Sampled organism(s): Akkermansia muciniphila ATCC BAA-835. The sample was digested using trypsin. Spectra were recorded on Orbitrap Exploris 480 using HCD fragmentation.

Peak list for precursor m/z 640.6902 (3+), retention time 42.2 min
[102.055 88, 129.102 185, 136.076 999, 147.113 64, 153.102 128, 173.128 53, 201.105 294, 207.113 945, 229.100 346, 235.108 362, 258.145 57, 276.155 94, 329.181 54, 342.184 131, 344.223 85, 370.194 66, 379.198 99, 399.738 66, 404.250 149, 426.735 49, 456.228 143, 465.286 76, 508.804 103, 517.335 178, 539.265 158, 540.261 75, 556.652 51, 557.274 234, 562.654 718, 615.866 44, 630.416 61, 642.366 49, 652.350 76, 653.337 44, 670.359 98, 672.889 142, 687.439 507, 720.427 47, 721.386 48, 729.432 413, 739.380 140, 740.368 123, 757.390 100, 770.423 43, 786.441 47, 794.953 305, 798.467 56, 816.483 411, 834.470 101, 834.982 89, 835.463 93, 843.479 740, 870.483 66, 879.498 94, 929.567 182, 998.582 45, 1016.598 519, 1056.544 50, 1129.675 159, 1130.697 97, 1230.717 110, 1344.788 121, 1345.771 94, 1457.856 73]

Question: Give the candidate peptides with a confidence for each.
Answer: YAPMLNTLSLEGLLKEK
Probability correct: 99%
Next best: none

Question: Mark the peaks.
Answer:
102.055  immonium E
129.102  y1-H2O
136.076  immonium Y
147.113  y1
201.105  int PM-CO
207.113  a2
229.100  int PM
235.108  b2
258.145  y2-H2O
276.155  y2
329.181  int LNT
342.184  int PML
344.223  y6^2
399.738  y7-H2O^2
404.250  y3
456.228  int PMLN
465.286  y8^2
508.804  y9^2
517.335  y4
557.274  int PMLNT
562.654  y15^3
615.866  y11^2
630.416  y5
670.359  int PMLNTL
672.889  y12^2
687.439  y6
720.427  y13-H2O^2
729.432  y13^2
786.441  y14-NH3^2
794.953  y14^2
798.467  y7-H2O
816.483  y7
834.470  y15-H2O^2
843.479  y15^2
870.483  y16-NH3^2
929.567  y8
998.582  y9-H2O
1016.598  y9
1129.675  y10
1457.856  y13